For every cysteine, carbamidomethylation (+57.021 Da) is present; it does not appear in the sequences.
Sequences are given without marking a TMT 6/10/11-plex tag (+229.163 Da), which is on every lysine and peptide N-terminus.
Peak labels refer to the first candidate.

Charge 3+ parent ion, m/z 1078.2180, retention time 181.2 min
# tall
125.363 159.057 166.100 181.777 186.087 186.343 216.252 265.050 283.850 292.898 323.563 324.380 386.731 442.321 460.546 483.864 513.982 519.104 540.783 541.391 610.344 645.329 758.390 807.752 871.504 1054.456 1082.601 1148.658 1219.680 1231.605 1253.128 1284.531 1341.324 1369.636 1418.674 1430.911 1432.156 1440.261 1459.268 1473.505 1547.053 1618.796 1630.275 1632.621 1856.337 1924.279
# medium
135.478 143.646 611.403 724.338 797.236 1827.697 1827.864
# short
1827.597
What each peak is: y(6) = 645.329 | y(13) = 1418.674 | y(15) = 1618.796 | b(2) = 442.321 | b(3) = 541.391 | b(6) = 871.504 | b(9) = 1231.605
Best candidate: IVVTDNMDNVNAVVTPETFIADASNPTR
Confidence in the match: 90%
Alternative assignments: none close
Modified residues: only the fixed ones; Error: +1.2 ppm; Taxon: Mytilus galloprovincialis; Neutral mass: 3231.632 Da; Order taken from the database: I1-V2, T4-N6, M7-N9, V10-V13, V14-T15, P16-D22, A23-R28

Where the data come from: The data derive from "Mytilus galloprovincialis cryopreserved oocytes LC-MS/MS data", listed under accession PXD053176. Derived from Mytilus galloprovincialis. Sample details: material: oocytes; multiplexed conditions: seawater control, DMSO 1.5 M, ethylene glycol 1.5 M, each cryoprotectant with flash freezing or monitored slow freezing; fraction: 4. The digestion used trypsin. The experiment used LTQ Orbitrap Elite as its mass spectrometer.